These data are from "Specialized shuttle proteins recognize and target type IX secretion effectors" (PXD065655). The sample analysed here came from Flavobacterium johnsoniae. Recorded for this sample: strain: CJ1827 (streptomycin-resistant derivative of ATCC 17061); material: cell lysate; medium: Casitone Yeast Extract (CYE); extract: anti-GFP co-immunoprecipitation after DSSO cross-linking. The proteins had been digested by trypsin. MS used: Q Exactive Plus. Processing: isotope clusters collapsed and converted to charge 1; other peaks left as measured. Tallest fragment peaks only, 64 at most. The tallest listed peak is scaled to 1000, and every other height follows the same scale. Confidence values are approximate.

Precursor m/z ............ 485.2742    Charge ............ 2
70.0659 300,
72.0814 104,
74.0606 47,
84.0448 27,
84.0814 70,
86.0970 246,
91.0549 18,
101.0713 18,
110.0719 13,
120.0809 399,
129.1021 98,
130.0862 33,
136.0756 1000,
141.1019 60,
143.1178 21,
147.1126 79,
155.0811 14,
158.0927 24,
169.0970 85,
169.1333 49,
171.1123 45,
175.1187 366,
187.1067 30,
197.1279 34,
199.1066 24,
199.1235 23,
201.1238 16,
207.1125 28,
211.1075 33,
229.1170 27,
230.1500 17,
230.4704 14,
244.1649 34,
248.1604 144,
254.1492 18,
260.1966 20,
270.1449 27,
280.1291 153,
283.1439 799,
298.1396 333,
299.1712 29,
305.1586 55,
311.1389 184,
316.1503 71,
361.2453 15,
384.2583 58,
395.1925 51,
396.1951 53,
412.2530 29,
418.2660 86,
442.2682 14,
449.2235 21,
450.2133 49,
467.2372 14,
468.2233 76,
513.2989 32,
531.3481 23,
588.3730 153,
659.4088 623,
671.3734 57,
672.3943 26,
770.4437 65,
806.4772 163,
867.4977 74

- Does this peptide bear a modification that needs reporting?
  No.

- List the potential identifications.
  YFAGIGITK
Est. probability: 99%

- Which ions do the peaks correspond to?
  147.1126 -> y1 | 248.1604 -> y2 | 361.2453 -> y3 | 418.2660 -> y4 | 531.3481 -> y5 | 588.3730 -> y6 | 659.4088 -> y7 | 806.4772 -> y8 | 311.1389 -> b2 | 129.1021 -> y1-H2O | 130.0862 -> y1-NH3 | 230.1500 -> y2-H2O | 201.1238 -> y4-NH3++ | 283.1439 -> a2 | 143.1178 -> int GI-CO | 171.1123 -> int GI | 299.1712 -> int AGIG | 74.0606 -> T immonium | 84.0814 -> K-NH3 immonium | 86.0970 -> L/I immonium | 120.0809 -> F immonium | 136.0756 -> Y immonium

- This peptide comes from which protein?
  Endothelin-converting enzyme/putative endopeptidase (SAMN05444388_108136, A0A1M5RHI3), residues 285 to 293.

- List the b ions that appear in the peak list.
  b2.

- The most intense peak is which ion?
  m/z 136.0756 = Y immonium; the immonium ion of tyrosine.